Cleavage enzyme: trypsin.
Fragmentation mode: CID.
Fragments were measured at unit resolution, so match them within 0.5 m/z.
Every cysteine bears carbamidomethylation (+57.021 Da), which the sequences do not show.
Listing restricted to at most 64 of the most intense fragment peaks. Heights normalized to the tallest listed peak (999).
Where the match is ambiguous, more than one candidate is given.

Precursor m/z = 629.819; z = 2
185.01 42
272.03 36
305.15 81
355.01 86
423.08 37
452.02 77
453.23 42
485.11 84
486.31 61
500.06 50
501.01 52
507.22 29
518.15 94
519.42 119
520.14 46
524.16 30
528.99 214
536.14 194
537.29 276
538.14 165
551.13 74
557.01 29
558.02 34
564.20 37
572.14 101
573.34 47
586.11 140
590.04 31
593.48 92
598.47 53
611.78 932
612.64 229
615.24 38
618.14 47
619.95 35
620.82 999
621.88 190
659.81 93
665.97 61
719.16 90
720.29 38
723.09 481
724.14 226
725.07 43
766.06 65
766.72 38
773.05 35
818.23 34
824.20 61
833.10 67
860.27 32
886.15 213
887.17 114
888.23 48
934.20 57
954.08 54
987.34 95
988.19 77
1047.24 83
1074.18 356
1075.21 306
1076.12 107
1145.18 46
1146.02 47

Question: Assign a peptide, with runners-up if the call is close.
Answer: IASTYGDVFSAK
Confidence in the match: 0.99

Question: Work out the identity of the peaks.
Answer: 305.15 [y3]; 452.02 [y4]; 551.13 [y5]; 723.09 [y7]; 886.15 [y8]; 987.34 [y9]; 1074.18 [y10]; 185.01 [b2]; 272.03 [b3]; 536.14 [b5]; 485.11 [y9-H2O²⁺]; 355.01 [b4-H2O]; 518.15 [b5-H2O]; 620.82 [parent-H2O²⁺]; 724.14 [y7 M+1]; 887.17 [y8 M+1]; 1075.21 [y10 M+1]

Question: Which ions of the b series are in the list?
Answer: b2, b3 and b5.

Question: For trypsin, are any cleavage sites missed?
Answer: There are none.

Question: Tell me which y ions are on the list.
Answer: y3, y4, y5, y7, y8, y9 and y10.